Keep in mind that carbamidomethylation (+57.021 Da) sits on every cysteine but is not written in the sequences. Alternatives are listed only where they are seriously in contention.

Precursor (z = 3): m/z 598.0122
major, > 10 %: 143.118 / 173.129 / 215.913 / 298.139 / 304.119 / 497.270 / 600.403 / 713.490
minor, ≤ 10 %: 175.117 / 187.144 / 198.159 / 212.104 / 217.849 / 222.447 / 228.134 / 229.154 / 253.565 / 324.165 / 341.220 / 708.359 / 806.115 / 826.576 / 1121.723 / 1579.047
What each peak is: y3++ (187.144), APE internal (298.139), LIN internal (341.220), b5 (497.270), y5 (600.403), b7 (708.359), y6 (713.490), y7 (826.576)
ID: KAPEAPNEELINLLLK, probability 0.90
Modifications: none | Molecular formula: C81H138N20O25 | Monoisotopic mass: 1791.0142 Da | Error: +0.3 ppm | Organism: Bos taurus | Observed mass: 1791.015 Da

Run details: Species sampled: Bos taurus. Experimental condition: material: anterior pituitary; time: 21 weeks of age. Protease used: trypsin. Instrument: Q Exactive HF; fragmentation: HCD.